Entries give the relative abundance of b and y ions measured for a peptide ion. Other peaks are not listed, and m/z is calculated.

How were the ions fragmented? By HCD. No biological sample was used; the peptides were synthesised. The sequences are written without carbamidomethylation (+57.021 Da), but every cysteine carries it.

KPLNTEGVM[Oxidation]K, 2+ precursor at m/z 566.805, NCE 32
  peak 147.11 41 (y1)
  peak 226.15 33 (b2)
  peak 294.15 48 (y2)
  peak 339.24 15 (b3)
  peak 342.19 3 (b6²⁺)
  peak 393.22 4 (y3)
  peak 450.24 24 (y4)
  peak 493.75 7 (b9²⁺)
  peak 502.76 77 (y9²⁺)
  peak 554.33 3 (b5)
  peak 579.28 10 (y5)
  peak 680.33 16 (y6)
  peak 683.37 17 (b6)
  peak 740.39 21 (b7)
  peak 794.37 49 (y7)
  peak 839.46 63 (b8)
  peak 907.46 48 (y8)
  peak 986.50 26 (b9)
  peak 1004.51 100 (y9)

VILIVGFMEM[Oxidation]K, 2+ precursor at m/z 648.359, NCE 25
  peak 147.11 7 (y1)
  peak 213.16 83 (b2)
  peak 294.15 8 (y2)
  peak 326.24 94 (b3)
  peak 423.19 6 (y3)
  peak 429.20 4 (y7²⁺)
  peak 439.33 42 (b4)
  peak 485.74 3 (y8²⁺)
  peak 538.40 15 (b5)
  peak 542.28 12 (y9²⁺)
  peak 554.23 9 (y4)
  peak 595.42 3 (b6)
  peak 701.30 16 (y5)
  peak 758.32 95 (y6)
  peak 857.39 100 (y7)
  peak 970.47 55 (y8)
  peak 1083.56 78 (y9)
  peak 1149.60 3 (b10)
  peak 1196.64 2 (y10)

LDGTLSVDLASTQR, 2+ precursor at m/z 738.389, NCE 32
  peak 175.12 10 (y1)
  peak 229.12 14 (b2)
  peak 286.14 8 (b3)
  peak 303.18 3 (y2)
  peak 387.19 15 (b4)
  peak 404.23 4 (y3)
  peak 491.26 18 (y4)
  peak 500.27 3 (b5)
  peak 562.29 20 (y5)
  peak 675.38 33 (y6)
  peak 790.41 61 (y7)
  peak 889.47 35 (y8)
  peak 976.51 100 (y9)
  peak 1089.59 35 (y10)
  peak 1190.64 4 (y11)
  peak 1247.66 12 (y12)
  peak 1362.69 6 (y13)

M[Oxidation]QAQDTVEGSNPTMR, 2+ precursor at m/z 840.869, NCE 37
  peak 175.12 47 (y1)
  peak 276.10 69 (b2)
  peak 347.14 48 (b3)
  peak 504.26 46 (y4)
  peak 762.36 100 (y7)
  peak 891.40 75 (y8)
  peak 990.47 26 (y9)
  peak 1091.52 77 (y10)
  peak 1206.54 50 (y11)
  peak 1334.60 38 (y12)
  peak 1405.64 61 (y13)

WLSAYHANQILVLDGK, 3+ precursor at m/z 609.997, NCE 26
  peak 147.11 1 (y1)
  peak 204.13 9 (y2)
  peak 300.17 11 (b2)
  peak 319.16 5 (y3)
  peak 432.25 8 (y4)
  peak 531.31 8 (y5)
  peak 536.25 1 (b9²⁺)
  peak 644.40 12 (y6)
  peak 685.88 5 (y12²⁺)
  peak 721.39 8 (y13²⁺)
  peak 764.91 100 (y14²⁺)
  peak 812.93 4 (b14²⁺)
  peak 821.45 31 (y15²⁺)
  peak 999.58 5 (y9)
  peak 1070.62 6 (y10)
  peak 1184.58 1 (b10)